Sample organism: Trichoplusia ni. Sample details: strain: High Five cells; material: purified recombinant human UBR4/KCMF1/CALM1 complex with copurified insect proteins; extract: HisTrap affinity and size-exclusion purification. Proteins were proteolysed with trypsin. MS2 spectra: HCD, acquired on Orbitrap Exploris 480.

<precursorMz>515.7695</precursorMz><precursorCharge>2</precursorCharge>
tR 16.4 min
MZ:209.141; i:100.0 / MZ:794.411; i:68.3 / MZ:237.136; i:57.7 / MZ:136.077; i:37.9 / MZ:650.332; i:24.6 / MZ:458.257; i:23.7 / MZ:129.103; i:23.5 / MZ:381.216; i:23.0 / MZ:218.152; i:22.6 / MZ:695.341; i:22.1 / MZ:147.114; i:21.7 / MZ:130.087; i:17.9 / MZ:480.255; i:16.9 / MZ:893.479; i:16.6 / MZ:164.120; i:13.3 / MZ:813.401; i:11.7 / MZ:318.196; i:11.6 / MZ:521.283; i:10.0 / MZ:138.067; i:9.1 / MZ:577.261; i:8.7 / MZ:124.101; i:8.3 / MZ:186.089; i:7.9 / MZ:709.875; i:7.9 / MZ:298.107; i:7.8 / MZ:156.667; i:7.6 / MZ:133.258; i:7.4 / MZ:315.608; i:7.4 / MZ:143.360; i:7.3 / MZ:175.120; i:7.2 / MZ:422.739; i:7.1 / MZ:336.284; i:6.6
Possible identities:
- HVVGQEYAK [firm]
Modified residues: none
Chemical formula: C46H71N13O14
Error: +0.1 ppm
Intensity explained: 77%
Backbone bonds with an ion: 7 of 8
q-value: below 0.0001
Protein: ATP-dependent Clp protease ATP-binding subunit clpX-like, mitochondrial isoform X2 (LOC113493766, A0A7E5VGY0)
Location: 158-166
Species: Trichoplusia ni
Precursor neutral mass: 1029.524 Da
Stretches of unproven order: G4-Q5
Matched peaks: 129.103 -> y1-H2O; 130.087 -> y1-NH3; 136.077 -> immonium Y; 147.114 -> y1; 186.089 -> int GQ; 209.141 -> a2; 218.152 -> y2; 237.136 -> b2; 318.196 -> b3-H2O; 381.216 -> y3; 521.283 -> b5; 650.332 -> b6; 695.341 -> y6; 794.411 -> y7; 813.401 -> b7; 893.479 -> y8